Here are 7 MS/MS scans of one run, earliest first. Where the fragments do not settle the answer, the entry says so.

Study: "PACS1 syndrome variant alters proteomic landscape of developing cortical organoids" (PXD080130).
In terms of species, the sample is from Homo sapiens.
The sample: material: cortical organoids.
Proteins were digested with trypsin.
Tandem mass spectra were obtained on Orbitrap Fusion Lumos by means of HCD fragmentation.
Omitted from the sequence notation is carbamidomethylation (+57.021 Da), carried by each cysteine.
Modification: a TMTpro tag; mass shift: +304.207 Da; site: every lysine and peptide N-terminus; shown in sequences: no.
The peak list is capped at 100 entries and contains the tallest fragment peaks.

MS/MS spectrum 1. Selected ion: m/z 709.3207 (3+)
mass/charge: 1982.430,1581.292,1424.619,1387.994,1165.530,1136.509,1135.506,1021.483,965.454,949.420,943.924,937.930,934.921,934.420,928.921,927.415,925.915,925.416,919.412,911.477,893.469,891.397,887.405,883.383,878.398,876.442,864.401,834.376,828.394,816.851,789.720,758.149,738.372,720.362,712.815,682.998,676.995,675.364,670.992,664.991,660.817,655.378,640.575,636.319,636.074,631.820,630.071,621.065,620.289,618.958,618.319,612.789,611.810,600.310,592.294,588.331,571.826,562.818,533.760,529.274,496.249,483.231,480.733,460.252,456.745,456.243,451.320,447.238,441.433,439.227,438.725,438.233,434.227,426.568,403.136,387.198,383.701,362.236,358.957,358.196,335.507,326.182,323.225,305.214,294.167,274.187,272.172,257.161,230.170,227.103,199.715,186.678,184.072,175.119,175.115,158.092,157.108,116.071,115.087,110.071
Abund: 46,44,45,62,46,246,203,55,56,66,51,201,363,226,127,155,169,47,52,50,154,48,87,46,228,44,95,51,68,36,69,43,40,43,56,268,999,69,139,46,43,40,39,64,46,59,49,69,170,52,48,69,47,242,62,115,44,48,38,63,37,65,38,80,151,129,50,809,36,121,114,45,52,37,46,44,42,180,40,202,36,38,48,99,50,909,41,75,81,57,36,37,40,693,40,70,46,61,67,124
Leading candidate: GPESESEDHRAS(+79.97)GEVR
Posterior probability: 0.98
Interpreted peaks:
Imm-H 110.07
y1-H2O 157.11
y1-NH3 158.09
y1 175.12
y2-NH3 257.16
y2 274.19
tag ion 305.21
b1 362.24
y8-H3PO4++ 447.24
y4 460.25
y5-H3PO4 529.27
b3 588.33
y6-H3PO4 600.31
y11-H3PO4++ 612.79
b4 675.36
y8-H3PO4 893.47
b8 1135.51
b8 isotope 1136.51

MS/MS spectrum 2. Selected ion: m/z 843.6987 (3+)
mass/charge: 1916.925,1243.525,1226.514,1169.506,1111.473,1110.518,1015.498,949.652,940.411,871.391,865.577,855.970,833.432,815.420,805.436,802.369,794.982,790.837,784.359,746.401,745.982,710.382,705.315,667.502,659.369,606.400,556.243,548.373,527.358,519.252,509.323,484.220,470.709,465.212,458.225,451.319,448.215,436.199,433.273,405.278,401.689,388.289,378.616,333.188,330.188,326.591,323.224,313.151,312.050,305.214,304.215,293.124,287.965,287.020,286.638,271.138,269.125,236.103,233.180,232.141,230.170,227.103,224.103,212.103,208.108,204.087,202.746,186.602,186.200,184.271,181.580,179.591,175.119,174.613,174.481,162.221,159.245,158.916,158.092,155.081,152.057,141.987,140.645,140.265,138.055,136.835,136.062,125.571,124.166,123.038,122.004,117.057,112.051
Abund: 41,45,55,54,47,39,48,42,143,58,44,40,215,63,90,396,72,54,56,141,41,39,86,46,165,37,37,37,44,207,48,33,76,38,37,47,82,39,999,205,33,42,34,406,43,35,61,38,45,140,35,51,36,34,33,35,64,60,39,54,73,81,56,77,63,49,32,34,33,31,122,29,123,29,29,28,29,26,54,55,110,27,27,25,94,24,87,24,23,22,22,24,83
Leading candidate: QPESSPGGGSGGGGGSS(+79.97)PGEADTGR
Posterior probability: 0.98
Interpreted peaks:
internal PG 155.08
y1-NH3 158.09
y1 175.12
internal PGG 212.10
internal PE 227.10
y2 232.14
internal PGGG 269.13
tag ion 305.21
y3 333.19
y8++ 401.69
a1 405.28
b1 433.27
y9-H3PO4++ 436.20
y4 448.22
y5 519.25
b3 659.37
y7 705.32
b4 746.40
y8-H2O 784.36
y8 802.37
a5 805.44
b5-H2O 815.42
b5 833.43
y9-H3PO4 871.39
y15-H3PO4 1243.53

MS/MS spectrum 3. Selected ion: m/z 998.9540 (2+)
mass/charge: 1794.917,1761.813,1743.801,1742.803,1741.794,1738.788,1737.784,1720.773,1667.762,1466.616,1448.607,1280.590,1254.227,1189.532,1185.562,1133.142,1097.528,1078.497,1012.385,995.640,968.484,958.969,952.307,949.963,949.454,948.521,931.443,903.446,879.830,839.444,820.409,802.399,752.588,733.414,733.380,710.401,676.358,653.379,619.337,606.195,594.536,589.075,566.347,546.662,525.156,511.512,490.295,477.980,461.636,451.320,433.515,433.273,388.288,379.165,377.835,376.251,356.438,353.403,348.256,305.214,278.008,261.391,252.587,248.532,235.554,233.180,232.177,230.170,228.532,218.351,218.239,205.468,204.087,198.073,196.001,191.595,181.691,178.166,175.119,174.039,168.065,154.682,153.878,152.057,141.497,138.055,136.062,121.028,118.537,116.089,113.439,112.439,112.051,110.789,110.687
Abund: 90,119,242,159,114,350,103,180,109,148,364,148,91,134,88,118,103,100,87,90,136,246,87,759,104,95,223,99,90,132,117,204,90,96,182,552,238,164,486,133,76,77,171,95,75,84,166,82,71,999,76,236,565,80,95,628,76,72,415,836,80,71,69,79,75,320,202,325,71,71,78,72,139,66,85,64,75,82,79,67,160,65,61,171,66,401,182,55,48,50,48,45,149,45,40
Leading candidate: AGGEGGS(+79.97)EEEGSDK
Posterior probability: 0.99
Interpreted peaks:
tag ion 305.21
a1 348.26
b1 376.25
b2 433.27
y1 451.32
b3 490.30
y2 566.35
b4 619.34
y3 653.38
b5 676.36
y4 710.40
b6 733.38
b7-H3PO4 802.40
y5 839.44
b8-H3PO4 931.44
prec-H3PO4++ 949.96
y6 968.48
y7 1097.53
b10-H3PO4 1189.53
y10-H3PO4 1280.59
b13-H3PO4 1448.61

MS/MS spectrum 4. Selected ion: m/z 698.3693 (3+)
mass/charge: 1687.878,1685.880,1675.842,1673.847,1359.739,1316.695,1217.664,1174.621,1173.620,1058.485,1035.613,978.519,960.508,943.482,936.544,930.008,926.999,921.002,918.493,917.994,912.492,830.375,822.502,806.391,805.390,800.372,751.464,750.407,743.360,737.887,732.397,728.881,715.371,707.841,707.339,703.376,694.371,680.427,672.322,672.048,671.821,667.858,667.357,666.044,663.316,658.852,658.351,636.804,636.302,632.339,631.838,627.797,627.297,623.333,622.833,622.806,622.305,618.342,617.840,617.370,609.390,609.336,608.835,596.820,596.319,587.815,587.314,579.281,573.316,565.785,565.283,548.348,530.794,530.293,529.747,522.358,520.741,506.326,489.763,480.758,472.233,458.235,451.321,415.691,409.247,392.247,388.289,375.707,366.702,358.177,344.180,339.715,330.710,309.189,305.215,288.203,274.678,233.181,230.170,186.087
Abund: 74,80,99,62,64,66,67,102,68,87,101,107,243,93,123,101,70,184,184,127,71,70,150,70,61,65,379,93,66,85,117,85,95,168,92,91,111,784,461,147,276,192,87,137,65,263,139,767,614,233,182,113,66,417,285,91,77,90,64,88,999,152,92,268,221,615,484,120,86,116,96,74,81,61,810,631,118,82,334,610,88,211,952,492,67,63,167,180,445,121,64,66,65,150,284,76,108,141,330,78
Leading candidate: SRS(+79.97)DIDVNAAASAK
Posterior probability: 0.99
Interpreted peaks:
internal NA 186.09
b2++ 274.68
tag ion 305.22
b3-H3PO4++ 309.19
b3++ 358.18
b4-H3PO4++ 366.70
b1 392.25
b4++ 415.69
y1 451.32
b5++ 472.23
b6-H3PO4++ 480.76
b6-H2O++ 520.74
y2 522.36
b6++ 529.75
b7-H3PO4++ 530.29
b2 548.35
b7++ 579.28
b8-H3PO4++ 587.31
b8-H3PO4++ isotope 587.82
y3 609.39
b3-H3PO4 617.37
b9-H3PO4++ 622.83
b9-H3PO4++ isotope 623.33
b8-H2O++ 627.30
b8++ 636.30
b8++ isotope 636.80
b10-H3PO4++ 658.35
b9++ 671.82
y4 680.43
b10++ 707.34
b4-H3PO4 732.40
y5 751.46
y6 822.50
b4 830.38
y7 936.54
b6-H3PO4 960.51
y8 1035.61
b6 1058.49
b8-H3PO4 1173.62

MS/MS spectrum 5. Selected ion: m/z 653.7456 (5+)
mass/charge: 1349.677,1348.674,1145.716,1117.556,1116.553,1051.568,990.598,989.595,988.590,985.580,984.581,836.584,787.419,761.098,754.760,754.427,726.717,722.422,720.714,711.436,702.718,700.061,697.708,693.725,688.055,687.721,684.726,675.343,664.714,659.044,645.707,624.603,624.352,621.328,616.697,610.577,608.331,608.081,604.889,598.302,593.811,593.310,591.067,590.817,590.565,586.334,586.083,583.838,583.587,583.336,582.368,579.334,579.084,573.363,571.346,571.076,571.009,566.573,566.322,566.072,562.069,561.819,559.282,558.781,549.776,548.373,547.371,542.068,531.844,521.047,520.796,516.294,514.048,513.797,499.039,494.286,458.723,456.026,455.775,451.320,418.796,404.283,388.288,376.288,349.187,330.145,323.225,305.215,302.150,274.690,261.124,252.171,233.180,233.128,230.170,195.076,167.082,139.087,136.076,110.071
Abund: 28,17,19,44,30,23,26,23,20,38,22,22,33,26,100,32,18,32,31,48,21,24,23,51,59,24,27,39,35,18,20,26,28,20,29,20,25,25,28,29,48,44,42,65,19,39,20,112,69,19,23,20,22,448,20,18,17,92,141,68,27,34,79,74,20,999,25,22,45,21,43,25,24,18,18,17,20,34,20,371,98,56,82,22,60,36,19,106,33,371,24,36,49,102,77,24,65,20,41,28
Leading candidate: VKPET(+79.97)PPRQSHSGSIS(+79.97)PYPK
Posterior probability: 0.60
Other candidates: VKPET(+79.97)PPRQS(+79.97)HSGSISPYPK (0.10); VKPETPPRQSHSGS(+79.97)IS(+79.97)PYPK (0.05); VKPETPPRQSHS(+79.97)GSIS(+79.97)PYPK (0.05)
Interpreted peaks (top candidate):
Imm-H 110.07
Imm-Y 136.08
internal PY-CO 233.13
internal PY 261.12
y2++ 274.69
tag ion 305.22
a1 376.29
b1 404.28
b2++ 418.80
y1 451.32
b4++ 531.84
y2 548.37
b5-H3PO4++ 573.36
y3 711.44
y12-H3PO4++ 787.42
b2 836.58
y6-H3PO4 990.60
y17-H3PO4++ 1117.56
b5-H3PO4 1145.72

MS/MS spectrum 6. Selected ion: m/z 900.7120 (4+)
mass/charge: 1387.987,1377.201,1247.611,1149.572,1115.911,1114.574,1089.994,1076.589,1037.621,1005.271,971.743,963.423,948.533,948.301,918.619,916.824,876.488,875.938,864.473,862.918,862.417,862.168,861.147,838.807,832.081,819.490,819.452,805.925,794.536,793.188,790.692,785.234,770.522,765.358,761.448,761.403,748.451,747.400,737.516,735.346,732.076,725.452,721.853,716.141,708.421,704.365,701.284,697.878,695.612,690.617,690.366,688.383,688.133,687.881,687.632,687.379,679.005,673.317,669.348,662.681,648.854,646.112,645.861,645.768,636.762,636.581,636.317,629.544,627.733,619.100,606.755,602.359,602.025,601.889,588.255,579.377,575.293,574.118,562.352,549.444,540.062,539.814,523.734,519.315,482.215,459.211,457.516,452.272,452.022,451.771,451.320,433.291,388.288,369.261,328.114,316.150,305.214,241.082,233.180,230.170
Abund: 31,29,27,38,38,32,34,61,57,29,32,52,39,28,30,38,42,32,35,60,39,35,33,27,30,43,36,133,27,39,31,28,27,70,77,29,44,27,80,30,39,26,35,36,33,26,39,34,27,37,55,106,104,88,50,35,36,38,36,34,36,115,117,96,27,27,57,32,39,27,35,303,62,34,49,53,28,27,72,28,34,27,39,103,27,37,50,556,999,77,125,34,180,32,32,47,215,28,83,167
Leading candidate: KGAGDGS(+79.97)DEEVDGKADGAEAKPAE
Posterior probability: 0.90
Interpreted peaks:
tag ion 305.21
y3 316.15
b1++ 369.26
b3++ 433.29
b5++ 519.32
b9-H3PO4++ 704.37
b1 737.52
y4 748.45
b2 794.54
y5 819.49
b12-H3PO4++ 875.94
y12++ 876.49
y6 948.53
b5 1037.62
y8 1076.59

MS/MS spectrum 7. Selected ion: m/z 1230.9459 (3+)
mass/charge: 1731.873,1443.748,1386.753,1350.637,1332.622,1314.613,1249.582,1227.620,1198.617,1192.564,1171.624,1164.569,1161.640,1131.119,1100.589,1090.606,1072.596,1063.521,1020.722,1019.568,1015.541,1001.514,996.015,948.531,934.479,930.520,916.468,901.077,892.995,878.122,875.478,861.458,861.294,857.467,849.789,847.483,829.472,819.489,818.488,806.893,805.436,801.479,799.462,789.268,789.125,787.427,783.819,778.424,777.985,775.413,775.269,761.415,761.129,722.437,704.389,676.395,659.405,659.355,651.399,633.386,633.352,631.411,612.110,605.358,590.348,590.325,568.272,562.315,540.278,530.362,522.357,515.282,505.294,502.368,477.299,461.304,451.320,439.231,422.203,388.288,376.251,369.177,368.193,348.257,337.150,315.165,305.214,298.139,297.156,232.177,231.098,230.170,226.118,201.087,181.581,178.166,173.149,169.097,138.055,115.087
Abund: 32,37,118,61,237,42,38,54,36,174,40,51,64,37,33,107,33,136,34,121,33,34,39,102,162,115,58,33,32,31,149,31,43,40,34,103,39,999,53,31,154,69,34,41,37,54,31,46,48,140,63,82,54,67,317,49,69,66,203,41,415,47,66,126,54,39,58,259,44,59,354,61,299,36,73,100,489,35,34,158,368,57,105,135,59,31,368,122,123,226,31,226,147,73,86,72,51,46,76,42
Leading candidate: AEGAATEEEGT(+79.97)PKESEPQAAAEPAEAK
Posterior probability: 0.95
Interpreted peaks:
internal PA 169.10
internal AE 201.09
internal PQ 226.12
internal TE 231.10
internal PQA 297.16
internal AEP 298.14
tag ion 305.21
a1 348.26
internal PQAA 368.19
internal AAEP 369.18
b1 376.25
internal PQAAA 439.23
y1 451.32
a2 477.30
internal PK-CO 502.37
b2 505.29
y2 522.36
internal PK 530.36
b3 562.32
internal PQAAAE 568.27
a4 605.36
b4 633.35
y3-H2O 633.39
y3 651.40
internal PKE 659.41
a5 676.40
b5 704.39
y4 722.44
internal KESE 778.42
b6-H2O 787.43
y5-H2O 801.48
b6 805.44
y5 819.49
internal PKESE 875.48
b7-H2O 916.47
y6-H2O 930.52
b7 934.48
y6 948.53
b14-H3PO4++ 996.02
y7 1019.57
b8 1063.52
y8-H2O 1072.60
y8 1090.61
y16++ 1131.12
y9 1161.64
a9 1164.57
b9 1192.56
b10 1249.58
b11-H3PO4 1332.62
y11 1386.75
y14 1731.87